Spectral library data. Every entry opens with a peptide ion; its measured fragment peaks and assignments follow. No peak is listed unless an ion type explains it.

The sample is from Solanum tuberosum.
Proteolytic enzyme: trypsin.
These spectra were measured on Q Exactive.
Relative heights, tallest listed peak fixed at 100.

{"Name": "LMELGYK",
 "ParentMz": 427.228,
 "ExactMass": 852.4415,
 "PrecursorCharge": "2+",
 "msms": [[104.05, 30, "imm(M)"], [129.10, 80, "y1-H2O"], [136.08, 75, "imm(Y)"], [147.11, 65, "y1"], [215.14, 16, "internal-EL-CO"], [217.14, 100, "a2"], [225.12, 18, "internal-EL-H2O"], [243.13, 11, "internal-EL"], [245.13, 17, "b2"], [292.17, 7, "y2-H2O"], [300.16, 17, "internal-ELG"], [310.17, 37, "y2"], [367.20, 64, "y3"], [374.17, 7, "b3"], [431.20, 9, "internal-MELG"], [480.28, 54, "y4"], [591.31, 33, "y5-H2O"], [609.32, 70, "y5"], [740.36, 73, "y6"]]}
ID confidence: 99%

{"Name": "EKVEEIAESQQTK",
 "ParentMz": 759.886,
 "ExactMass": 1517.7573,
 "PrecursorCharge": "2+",
 "msms": [[102.05, 3, "a1"], [129.10, 100, "y1-H2O"], [147.11, 10, "y1"], [229.12, 8, "internal-VE"], [240.13, 75, "b2-H2O"], [248.16, 13, "y2"], [258.14, 20, "b2"], [339.20, 19, "b3-H2O"], [344.16, 4, "internal-SQQ"], [357.21, 43, "b3"], [359.19, 5, "y3-NH3"], [376.22, 9, "y3"], [468.25, 8, "b4-H2O"], [486.26, 11, "b4"], [487.25, 4, "y4-NH3"], [504.28, 6, "y4"], [574.29, 4, "y5-NH3"], [591.31, 29, "y5"], [597.29, 7, "b5-H2O"], [615.30, 5, "b5"], [627.80, 15, "b11-NH3^2"], [695.36, 3, "y12^2"], [702.34, 4, "y6-H2O"], [710.38, 5, "b6-H2O"], [720.35, 20, "y6"], [728.38, 6, "b6"], [750.88, 7, "precursor-H2O^2"], [773.37, 4, "y7-H2O"], [791.39, 51, "y7"], [886.46, 3, "y8-H2O"], [904.47, 29, "y8"], [1015.50, 6, "b9"], [1033.52, 22, "y9"], [1144.55, 9, "y10-H2O"], [1162.56, 39, "y10"], [1243.61, 3, "y11-H2O"], [1261.63, 27, "y11"]]}
ID confidence: 99%

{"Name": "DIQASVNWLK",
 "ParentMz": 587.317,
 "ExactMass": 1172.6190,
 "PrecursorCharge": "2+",
 "msms": [[147.11, 26, "y1"], [201.12, 100, "a2"], [229.12, 18, "b2"], [260.20, 14, "y2"], [357.18, 9, "b3"], [372.19, 3, "internal-ASVN"], [400.20, 3, "internal-VNW"], [414.21, 4, "internal-NWL"], [446.27, 9, "y3"], [464.26, 10, "y8-H2O^2"], [487.23, 4, "internal-SVNW"], [560.32, 13, "y4"], [659.39, 5, "y5"], [746.42, 14, "y6"], [817.46, 19, "y7"], [928.49, 9, "y8-NH3"], [945.51, 6, "y8"]]}
ID confidence: 99%

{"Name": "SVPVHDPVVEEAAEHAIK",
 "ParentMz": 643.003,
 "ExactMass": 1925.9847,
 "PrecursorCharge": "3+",
 "msms": [[102.06, 25, "imm(E)"], [110.07, 47, "imm(H)"], [159.11, 100, "a2"], [187.11, 21, "b2"], [334.19, 13, "internal-PVH"], [409.18, 8, "internal-AAEH"], [449.22, 46, "internal-PVHD"], [468.29, 14, "y4"], [546.27, 7, "internal-PVHDP"], [597.34, 9, "y5"], [645.33, 31, "internal-PVHDPV"], [668.37, 17, "y6"], [739.41, 20, "y7"], [772.89, 9, "y14^2"], [831.43, 9, "b8"], [868.45, 18, "y8"], [870.95, 6, "y16^2"], [997.50, 20, "y9"], [1096.56, 9, "y10"], [1292.69, 19, "y12"]]}
ID confidence: 99%

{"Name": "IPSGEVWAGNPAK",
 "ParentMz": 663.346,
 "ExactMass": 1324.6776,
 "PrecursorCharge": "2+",
 "msms": [[129.10, 100, "y1-H2O"], [147.11, 35, "y1"], [159.09, 31, "imm(W)"], [201.13, 11, "y2-NH3"], [315.20, 18, "y3"], [486.27, 10, "y5"], [557.30, 13, "y6"], [606.80, 14, "y12^2"], [743.38, 23, "y7"], [842.45, 11, "y8"], [1028.52, 11, "y10"], [1115.55, 19, "y11"]]}
ID confidence: 99%